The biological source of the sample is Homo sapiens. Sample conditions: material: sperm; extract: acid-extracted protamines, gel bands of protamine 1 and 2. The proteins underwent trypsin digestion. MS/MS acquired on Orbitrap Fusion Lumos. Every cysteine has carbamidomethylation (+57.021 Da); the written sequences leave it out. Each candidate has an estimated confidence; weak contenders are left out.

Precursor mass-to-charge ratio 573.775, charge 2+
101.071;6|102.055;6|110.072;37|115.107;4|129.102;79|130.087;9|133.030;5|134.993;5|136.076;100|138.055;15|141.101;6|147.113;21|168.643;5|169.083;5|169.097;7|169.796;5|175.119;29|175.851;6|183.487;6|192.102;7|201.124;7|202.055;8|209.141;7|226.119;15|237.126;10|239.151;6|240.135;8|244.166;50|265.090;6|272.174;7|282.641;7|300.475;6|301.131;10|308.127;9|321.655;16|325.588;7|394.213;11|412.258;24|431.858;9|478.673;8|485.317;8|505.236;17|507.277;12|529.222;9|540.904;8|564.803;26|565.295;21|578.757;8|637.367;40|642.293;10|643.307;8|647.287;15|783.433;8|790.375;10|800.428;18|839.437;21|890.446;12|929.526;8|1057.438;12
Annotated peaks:
147.11	y1
244.17	y2
412.26	y4
637.37	y6
839.44	y8
308.13	b3
129.10	y1-H2O
130.09	y1-NH3
394.21	PQPA internal
101.07	immonium Q
136.08	immonium Y
Candidate: SGYSDPQPAPK
Posterior probability: 0.99
Also possible: -
Modifications: none
Theoretical neutral mass: 1145.5353 Da
Matched intensity: 43%
Backbone bonds with an ion: 5 of 10
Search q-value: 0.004